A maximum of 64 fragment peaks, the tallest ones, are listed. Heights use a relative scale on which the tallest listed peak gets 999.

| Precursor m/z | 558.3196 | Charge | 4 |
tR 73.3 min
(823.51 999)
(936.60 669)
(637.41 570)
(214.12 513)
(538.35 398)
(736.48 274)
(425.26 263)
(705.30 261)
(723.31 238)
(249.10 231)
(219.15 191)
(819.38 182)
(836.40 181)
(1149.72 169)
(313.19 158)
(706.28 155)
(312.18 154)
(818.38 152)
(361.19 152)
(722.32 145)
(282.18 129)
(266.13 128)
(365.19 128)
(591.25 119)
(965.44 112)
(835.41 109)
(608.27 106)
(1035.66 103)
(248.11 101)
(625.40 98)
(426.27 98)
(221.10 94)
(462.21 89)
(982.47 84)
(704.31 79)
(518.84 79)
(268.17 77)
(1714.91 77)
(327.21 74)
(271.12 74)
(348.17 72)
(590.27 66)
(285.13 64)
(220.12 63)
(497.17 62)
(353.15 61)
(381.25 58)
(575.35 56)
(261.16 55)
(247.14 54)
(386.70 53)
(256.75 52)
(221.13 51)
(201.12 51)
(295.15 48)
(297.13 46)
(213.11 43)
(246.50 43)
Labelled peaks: y2 +HR = 312.18; y3 +L = 425.26; y4 +I = 538.35; y5 +V = 637.41; y6 +V = 736.48; y7 +S = 823.51; y8 +L = 936.60; y9 +V = 1035.66; y10 +N = 1149.72; y10++ = 575.35; b2 +QH = 266.13; b3 +V = 365.19; b5 +NE = 608.27; b6 +N = 722.32; b7 +L = 835.41; b8 +F = 982.47; y2-NH3 = 295.15; y4-NH3++ = 261.16; b2-H2O = 248.11; b2-NH3 = 249.10; b3-NH3 = 348.17; b4-NH3 = 462.21; b5-H2O = 590.27; b5-NH3 = 591.25; b6-H2O = 704.31; b6-NH3 = 705.30; b6-NH3++ = 353.15; b7-NH3 = 818.38; b8-NH3 = 965.44; int. LS = 201.12; int. VN = 214.12; int. FV-CO = 219.15; int. FV = 247.14; int. VNV = 313.19; int. NVL = 327.21; int. FVN = 361.19; int. VNVL = 426.27
Matches:
- QHVNENLFVNVLSVVILHR (99%)
Molecular formula: C101H164N30O27 | Error: +5.0 ppm | Matched intensity: 79% | Cleavages seen: 15 of 18 | Precursor neutral mass: 2229.249 Da | Order not fixed by the main ion series: Q1-H2, N4-E5, H18-R19

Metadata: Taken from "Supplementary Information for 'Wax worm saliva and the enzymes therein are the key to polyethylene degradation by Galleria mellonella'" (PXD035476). The sample is from Galleria mellonella. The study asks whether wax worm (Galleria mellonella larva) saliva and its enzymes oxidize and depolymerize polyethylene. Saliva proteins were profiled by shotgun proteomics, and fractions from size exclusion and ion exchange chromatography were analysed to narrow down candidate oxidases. Sample details: material: saliva; time: larva; medium: beeswax. The protein sample was treated with trypsin for digestion. Recorded on Q Exactive HF.